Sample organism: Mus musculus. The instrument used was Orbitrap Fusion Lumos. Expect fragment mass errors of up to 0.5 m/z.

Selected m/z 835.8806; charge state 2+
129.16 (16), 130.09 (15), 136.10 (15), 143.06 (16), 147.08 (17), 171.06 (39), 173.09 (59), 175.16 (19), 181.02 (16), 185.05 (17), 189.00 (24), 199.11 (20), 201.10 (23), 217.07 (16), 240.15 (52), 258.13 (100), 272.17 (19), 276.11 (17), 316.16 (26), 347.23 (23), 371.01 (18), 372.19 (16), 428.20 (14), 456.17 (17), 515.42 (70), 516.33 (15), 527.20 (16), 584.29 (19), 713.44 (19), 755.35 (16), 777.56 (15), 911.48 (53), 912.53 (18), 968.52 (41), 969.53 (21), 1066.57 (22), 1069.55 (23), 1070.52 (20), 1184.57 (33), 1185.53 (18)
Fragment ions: y1-18 129.16, y1 147.08, b2-18 171.06, b3-18 258.13, b3 276.11, y3 347.23, y5 515.42, y5 iso1 516.33, y11^2+ or y6-98 584.29, y7-98 713.44, y9-98 911.48, y8 912.53, y10-98 968.52, y10-98 iso1 969.53, y10 1066.57, y11-98 1069.55, y11-98 iso1 1070.52, y12-98 1184.57, y12-98 iso1 1185.53
Call: STSIDTGPTES[Phospho]PASLK 0.98
Mods: phosphorylation on S11
Precursor mass error: +1.1 ppm
Intensity explained: 56%
Bonds covered: 6 of 15
Source protein: Intersectin-1 (Itsn1, Q9Z0R4)
Residues: 969-984
Species: Mus musculus
Observed mass: 1669.747 Da